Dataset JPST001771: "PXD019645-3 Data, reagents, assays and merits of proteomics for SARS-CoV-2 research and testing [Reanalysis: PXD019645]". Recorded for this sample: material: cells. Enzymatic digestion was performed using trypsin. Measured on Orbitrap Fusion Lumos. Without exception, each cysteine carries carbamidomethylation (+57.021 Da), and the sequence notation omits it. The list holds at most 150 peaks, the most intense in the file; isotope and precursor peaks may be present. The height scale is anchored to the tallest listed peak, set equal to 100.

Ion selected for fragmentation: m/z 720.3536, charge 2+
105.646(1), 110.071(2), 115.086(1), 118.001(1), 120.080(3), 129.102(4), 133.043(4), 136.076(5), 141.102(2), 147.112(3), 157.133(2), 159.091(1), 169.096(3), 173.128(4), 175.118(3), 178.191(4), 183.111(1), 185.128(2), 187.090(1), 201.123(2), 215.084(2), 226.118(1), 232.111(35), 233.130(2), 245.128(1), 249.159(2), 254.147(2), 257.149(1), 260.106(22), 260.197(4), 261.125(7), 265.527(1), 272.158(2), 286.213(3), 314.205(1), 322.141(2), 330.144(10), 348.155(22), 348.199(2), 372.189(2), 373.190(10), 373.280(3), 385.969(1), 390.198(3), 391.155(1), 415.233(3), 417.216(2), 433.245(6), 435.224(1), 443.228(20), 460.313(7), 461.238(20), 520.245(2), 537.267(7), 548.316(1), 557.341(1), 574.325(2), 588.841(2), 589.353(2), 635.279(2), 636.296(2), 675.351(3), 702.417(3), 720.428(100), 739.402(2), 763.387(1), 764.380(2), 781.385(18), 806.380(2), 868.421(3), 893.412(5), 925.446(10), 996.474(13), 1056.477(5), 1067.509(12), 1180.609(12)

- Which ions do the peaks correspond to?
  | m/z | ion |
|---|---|
| 120.080 | F immonium |
| 129.102 | y(1)-H2O |
| 133.043 | a(1) |
| 147.112 | y(1) |
| 157.133 | int LA-CO |
| 185.128 | int LA |
| 232.111 | a(2) |
| 245.128 | int PF |
| 260.106 | b(2) |
| 372.189 | y(3)-H2O |
| 373.190 | b(3) |
| 390.198 | y(3) |
| 520.245 | y(4)-NH3 |
| 537.267 | y(4) |
| 635.279 | int PFFQD |
| 763.387 | y(6)-H2O |
| 781.385 | y(6) |
| 868.421 | y(7) |
| 925.446 | y(8) |
| 996.474 | y(9) |
| 1067.509 | y(10) |
| 1180.609 | y(11) |

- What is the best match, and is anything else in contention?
    CVLAAGSPFFQDK: 0.99

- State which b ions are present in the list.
  b2 and b3.